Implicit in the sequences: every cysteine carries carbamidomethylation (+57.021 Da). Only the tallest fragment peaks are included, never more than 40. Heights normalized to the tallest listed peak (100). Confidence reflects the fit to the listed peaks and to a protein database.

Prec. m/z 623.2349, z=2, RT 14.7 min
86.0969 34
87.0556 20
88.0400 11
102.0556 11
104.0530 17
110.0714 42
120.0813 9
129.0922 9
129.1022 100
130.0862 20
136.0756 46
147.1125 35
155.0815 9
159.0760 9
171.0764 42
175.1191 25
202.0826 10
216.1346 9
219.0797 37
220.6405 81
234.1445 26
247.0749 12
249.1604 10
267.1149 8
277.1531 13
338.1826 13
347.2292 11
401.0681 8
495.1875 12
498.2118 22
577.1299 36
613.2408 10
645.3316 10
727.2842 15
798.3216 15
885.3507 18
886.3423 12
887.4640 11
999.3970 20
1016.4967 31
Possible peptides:
1. DMNSANDCYR, probability 0.99
Molecular formula: C47H72N16O20S2
Error: +0.2 ppm
Intensity explained: 32%
Cleavages seen: 8 of 9
From protein: Coatomer subunit gamma (PF3D7_1145100, Q8IHR6)
Protein positions: 124-133
Protein's organism: Plasmodium falciparum
Neutral mass: 1244.455 Da
Peaks accounted for: 87.0556 immonium N, 88.0400 a1, 104.0530 immonium M, 136.0756 immonium Y, 175.1191 y1, 219.0797 a2, 247.0749 b2, 338.1826 y2, 498.2118 y3, 613.2408 y4, 727.2842 y5, 798.3216 y6, 885.3507 y7, 999.3970 y8

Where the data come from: The sample under study is from Plasmodium falciparum 3D7. Conditions of this sample: treatment: Myc-Trap immunoprecipitation; extract: anti-Myc immunoprecipitate eluate. Protease: trypsin. Fragmentation: HCD; instrument: Q Exactive HF.